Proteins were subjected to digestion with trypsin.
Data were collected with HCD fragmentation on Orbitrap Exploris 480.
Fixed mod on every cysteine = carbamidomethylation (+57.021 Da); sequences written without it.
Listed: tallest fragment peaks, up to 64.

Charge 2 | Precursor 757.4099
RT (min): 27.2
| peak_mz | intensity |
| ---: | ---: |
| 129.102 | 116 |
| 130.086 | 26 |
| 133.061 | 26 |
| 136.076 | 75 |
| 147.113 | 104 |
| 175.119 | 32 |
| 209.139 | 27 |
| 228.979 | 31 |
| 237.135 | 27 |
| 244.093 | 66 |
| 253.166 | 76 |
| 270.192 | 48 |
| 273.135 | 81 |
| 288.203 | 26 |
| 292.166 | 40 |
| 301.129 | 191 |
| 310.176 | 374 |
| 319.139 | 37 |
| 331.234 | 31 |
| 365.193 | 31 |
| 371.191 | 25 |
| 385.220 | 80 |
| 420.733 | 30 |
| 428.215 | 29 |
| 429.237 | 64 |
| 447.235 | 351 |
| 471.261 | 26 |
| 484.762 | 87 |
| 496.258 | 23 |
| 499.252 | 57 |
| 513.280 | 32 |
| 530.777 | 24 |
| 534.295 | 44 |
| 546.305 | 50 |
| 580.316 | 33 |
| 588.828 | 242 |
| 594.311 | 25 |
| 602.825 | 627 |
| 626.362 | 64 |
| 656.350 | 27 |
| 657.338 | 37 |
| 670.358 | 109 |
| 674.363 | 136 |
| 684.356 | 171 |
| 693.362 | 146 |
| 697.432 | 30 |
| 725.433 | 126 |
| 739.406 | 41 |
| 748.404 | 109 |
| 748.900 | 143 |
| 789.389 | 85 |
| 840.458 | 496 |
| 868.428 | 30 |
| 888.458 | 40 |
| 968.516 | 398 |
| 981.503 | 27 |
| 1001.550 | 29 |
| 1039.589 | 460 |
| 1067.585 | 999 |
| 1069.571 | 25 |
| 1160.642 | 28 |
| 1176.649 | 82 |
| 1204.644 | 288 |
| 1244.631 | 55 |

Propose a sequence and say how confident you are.
LRDQLVDQVHYK [99%]

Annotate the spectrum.
147.11 y1+, 310.18 y2+, 447.24 y3+, 546.31 y4+, 674.36 y5+, 789.39 y6+, 888.46 y7+, 1001.55 y8+, 1244.63 y10+, 270.19 b2+, 385.22 b3+, 513.28 b4+, 626.36 b5+, 725.43 b6+, 840.46 b7+, 420.73 b7++, 968.52 b8+, 484.76 b8++, 1067.59 b9+, 534.30 b9++, 1204.64 b10+, 602.83 b10++, 684.36 b11++, 129.10 y1-H2O+, 130.09 y1-NH3+, 292.17 y2-H2O+, 657.34 y5-NH3+, 253.17 b2-NH3+, 594.31 b10-NH3++, 697.43 a6+, 1039.59 a9+, 1176.65 a10+, 748.40 precursor-H2O++, 748.90 precursor-NH3++, 209.14 internal VH-CO, 237.14 internal VH, 244.09 internal DQ, 273.14 internal HY-CO, 301.13 internal HY, 365.19 internal QVH, 136.08 Y immonium

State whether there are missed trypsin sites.
Yes, 1; the enzyme did not cut after R2.

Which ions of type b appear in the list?
b2, b3, b4, b5, b6, b7, b8, b9, b10 and b11.

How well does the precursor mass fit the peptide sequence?
The calculated m/z equals 757.4097; accordingly, the error equals +0.2 ppm.